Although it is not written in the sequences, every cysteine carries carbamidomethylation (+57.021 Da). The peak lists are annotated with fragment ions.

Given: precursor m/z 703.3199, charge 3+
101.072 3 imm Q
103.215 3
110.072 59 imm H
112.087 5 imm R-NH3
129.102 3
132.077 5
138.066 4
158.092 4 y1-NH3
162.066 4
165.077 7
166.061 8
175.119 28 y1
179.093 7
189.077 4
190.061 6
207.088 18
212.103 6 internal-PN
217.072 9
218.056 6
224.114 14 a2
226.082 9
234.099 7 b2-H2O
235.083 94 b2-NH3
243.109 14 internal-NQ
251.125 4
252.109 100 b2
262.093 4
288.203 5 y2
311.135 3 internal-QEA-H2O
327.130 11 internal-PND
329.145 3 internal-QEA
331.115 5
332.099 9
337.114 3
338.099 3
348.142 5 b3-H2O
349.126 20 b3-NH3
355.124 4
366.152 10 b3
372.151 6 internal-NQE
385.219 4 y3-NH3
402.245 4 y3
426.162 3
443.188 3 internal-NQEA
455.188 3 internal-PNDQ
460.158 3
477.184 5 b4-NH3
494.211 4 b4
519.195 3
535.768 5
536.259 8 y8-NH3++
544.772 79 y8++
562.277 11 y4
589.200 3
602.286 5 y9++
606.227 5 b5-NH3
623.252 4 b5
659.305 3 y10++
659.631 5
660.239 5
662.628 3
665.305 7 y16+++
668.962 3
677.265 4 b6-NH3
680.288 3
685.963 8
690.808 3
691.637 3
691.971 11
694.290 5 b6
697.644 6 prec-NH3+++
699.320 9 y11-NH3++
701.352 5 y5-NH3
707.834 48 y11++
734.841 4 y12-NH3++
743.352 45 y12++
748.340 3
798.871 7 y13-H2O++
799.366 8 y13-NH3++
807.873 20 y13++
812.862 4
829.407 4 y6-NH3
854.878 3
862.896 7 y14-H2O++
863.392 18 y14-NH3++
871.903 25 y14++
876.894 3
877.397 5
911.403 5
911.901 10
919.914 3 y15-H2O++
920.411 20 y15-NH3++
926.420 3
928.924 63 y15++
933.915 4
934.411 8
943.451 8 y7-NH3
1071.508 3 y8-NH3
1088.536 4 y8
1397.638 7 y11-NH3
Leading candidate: NHNQEAPNDQNQRCNLR (0.99)
Modified residues: only the fixed ones
Elemental formula: C81H130N34O31S
Calculated monoisotopic mass: 2106.9362 Da
Precursor mass error: +0.8 ppm
Bonds covered: 13 of 16
Protein's organism: Mus musculus

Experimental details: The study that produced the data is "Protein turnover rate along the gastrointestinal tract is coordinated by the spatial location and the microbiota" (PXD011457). Sample source (organism): Mus musculus. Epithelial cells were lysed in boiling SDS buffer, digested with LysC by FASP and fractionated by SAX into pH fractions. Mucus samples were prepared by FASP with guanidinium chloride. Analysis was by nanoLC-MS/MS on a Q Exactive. The sample: treatment: germ-free. Fragmentation = HCD.